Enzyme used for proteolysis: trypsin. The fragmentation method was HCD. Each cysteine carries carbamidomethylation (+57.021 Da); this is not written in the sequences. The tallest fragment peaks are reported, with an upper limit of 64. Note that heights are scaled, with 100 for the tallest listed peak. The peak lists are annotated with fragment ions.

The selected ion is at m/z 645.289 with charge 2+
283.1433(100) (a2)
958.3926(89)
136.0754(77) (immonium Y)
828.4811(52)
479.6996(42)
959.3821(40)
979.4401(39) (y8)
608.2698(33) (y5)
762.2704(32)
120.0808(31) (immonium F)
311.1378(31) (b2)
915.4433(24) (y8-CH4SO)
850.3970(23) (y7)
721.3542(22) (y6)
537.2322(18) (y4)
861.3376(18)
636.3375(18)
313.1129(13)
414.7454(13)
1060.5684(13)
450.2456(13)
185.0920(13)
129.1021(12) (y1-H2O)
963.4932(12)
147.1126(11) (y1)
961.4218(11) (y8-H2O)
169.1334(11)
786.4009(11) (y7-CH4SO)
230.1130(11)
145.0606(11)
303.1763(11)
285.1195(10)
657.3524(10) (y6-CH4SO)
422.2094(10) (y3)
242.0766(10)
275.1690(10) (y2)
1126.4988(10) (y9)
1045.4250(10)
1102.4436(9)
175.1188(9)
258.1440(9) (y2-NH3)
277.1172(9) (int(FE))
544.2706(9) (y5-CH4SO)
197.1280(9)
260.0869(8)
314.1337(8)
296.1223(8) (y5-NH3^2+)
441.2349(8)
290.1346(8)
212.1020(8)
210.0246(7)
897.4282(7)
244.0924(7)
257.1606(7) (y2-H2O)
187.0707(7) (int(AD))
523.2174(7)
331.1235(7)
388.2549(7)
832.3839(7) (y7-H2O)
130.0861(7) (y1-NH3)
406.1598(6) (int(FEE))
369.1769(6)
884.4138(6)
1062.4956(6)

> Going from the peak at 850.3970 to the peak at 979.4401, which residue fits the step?
The spacing of 129.0431 matches glutamate (E), whose residue mass is 129.0426.

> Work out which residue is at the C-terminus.
The residue is lysine (K).

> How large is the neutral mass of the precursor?
1288.563 Da = 2 × (m/z − 1.00728).

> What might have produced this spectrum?
YFEELADM(ox)QK [high]